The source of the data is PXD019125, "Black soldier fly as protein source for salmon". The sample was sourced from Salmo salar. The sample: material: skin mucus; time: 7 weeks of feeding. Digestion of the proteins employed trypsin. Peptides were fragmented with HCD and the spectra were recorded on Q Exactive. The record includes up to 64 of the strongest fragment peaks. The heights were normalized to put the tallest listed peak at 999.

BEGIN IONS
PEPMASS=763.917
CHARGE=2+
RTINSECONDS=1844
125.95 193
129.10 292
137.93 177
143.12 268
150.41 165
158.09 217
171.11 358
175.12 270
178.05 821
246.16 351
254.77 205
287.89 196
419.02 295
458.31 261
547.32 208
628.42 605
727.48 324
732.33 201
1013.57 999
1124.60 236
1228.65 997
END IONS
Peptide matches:
  VAQSQGNDVAVLVAR | 99%
Modifications: none
Theoretical neutral mass: 1525.8213 Da
Matched intensity: 51%
Protein match: Envoplakin (LOC106607014, A0A1S3S3S7)
Location: 13-27
Protein's organism: Salmo salar
Measured neutral mass: 1525.819 Da
Order not fixed by the main ion series: V1-A2, Q3-Q5, G6-D8, A10-V11, L12-V13
Labelled peaks: 143.12 is a2 | 158.09 is y1-NH3 | 171.11 is b2 | 175.12 is y1 | 246.16 is y2 | 458.31 is y4 | 628.42 is y6 | 727.48 is y7 | 1013.57 is y10 | 1124.60 is y11-NH3